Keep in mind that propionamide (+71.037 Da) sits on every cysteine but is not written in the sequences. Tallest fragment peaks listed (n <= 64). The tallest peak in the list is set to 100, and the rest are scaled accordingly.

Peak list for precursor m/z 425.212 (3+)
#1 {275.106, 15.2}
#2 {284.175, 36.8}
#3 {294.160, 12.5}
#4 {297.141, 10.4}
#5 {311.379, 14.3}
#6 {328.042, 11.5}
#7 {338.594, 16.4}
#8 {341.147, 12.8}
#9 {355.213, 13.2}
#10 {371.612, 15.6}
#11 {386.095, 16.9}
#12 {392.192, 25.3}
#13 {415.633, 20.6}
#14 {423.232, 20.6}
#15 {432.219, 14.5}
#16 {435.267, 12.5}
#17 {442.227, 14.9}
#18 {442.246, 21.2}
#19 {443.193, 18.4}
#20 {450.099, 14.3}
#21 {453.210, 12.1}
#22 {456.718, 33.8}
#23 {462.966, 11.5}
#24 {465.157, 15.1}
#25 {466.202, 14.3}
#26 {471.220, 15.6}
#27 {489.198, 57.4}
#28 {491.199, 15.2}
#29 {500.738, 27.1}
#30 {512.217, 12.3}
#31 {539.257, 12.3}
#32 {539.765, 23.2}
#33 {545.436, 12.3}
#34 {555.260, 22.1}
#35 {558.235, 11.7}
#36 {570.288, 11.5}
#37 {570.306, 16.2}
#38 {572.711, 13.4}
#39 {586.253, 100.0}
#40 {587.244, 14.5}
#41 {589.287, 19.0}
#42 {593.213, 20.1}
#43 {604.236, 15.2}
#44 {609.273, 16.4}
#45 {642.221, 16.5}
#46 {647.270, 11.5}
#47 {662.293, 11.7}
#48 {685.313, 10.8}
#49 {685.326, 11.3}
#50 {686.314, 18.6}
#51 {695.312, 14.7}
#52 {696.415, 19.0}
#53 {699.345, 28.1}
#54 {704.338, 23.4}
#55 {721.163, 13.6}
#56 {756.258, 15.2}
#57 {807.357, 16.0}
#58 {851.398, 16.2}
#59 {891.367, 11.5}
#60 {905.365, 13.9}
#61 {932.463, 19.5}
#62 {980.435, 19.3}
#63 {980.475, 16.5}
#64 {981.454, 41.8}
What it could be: {"VPPEFDFSAHK": "99%"}
Theoretical neutral mass: 1272.6139 Da; Protein: N-alpha-acetyltransferase 35, NatC auxiliary subunit (NAA35, Q5VZE5); Position in protein: 707-717; Species: Homo sapiens
Assignments: 284.175 [y2], 355.213 [y3], 392.192 [y10+++], 423.232 [b4], 442.246 [y4], 539.257 [y9++], 555.260 [b10-H2O++], 570.288 [b5], 685.313 [b6], 686.314 [y6-H2O], 704.338 [y6], 851.398 [y7], 980.435 [y8]

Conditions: The sample was prepared from Homo sapiens. Sample conditions: material: cerebral cortex; clinical group: chronic traumatic encephalopathy; extract: sarkosyl-insoluble fraction. The proteins had been digested by trypsin. The instrument used was timsTOF Pro.